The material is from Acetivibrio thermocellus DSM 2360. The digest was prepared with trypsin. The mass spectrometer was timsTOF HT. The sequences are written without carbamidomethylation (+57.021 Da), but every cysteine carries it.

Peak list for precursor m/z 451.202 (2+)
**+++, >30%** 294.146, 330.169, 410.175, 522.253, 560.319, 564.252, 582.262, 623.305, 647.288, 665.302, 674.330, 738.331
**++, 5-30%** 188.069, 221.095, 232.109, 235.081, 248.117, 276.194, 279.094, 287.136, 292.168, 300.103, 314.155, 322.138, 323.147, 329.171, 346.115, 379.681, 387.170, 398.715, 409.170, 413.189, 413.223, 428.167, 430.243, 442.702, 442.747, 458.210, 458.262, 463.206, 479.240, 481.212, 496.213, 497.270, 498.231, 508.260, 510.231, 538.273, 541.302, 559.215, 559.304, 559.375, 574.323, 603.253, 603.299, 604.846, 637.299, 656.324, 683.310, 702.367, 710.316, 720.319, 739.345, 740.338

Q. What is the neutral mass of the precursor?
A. It comes to 900.389 Da, via (m/z − 1.00728) × 2.

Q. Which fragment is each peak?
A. [(294.15, "y2 +M[Oxidation]K"), (409.17, "y3 +D"), (522.25, "y4 +I"), (623.31, "y5 +T"), (738.33, "y6 +D"), (279.09, "b2 +YD"), (559.30, "y5-64"), (674.33, "y6-64"), (720.32, "y6-18")]

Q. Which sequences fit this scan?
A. YDTIDM[Oxidation]K (prob. 0.99)

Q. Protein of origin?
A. Beta-xylanase (Cthe_0912, A3DDW7), residues 661 to 667.

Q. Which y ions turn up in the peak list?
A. y2, y3, y4, y5 and y6.

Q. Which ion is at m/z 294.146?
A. The peak at m/z 294.146 is assigned to y2, which represents the last 2 residues (MK), charge 1+.

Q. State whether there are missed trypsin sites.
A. None present.